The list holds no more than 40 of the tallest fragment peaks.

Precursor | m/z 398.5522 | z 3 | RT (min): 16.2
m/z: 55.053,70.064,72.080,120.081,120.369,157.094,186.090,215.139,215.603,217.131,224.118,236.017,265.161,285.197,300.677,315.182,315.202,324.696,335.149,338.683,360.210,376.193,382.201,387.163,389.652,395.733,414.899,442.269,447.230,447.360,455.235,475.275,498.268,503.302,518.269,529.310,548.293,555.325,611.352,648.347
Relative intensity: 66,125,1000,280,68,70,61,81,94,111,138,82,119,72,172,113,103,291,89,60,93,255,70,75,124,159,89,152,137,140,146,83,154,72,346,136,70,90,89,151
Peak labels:
376.193,y_3 +NSR
447.230,y_4 +A
224.118,y_4++
518.269,y_5 +A
455.235,y_8++ +FPF
157.094,b_2 +VG
285.197,b_3 +K
529.310,b_5 +FP
265.161,b_5++
215.603,y_4-NH3++
70.064,imm(P)
72.080,imm(V)
120.081,imm(F)
Top hit: VGKFPFAANSR (prob. 98%)
Modifications: none | Molecular formula: C55H84N16O14 | Error: -0.4 ppm | Explained intensity: 50% | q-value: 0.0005 | Taxon: Equus caballus | Observed mass: 1192.635 Da | Residues whose order the peaks leave open: V1-G2, F4-P5, N9-R11

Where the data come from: The sample material stems from Equus caballus. Sample details: material: spermatozoa; method: reversed-phase UHPLC, positive ESI, Q-TOF, auto MS/MS, label-free. Peptides were generated by digestion with trypsin. Precursor fragmentation: CID.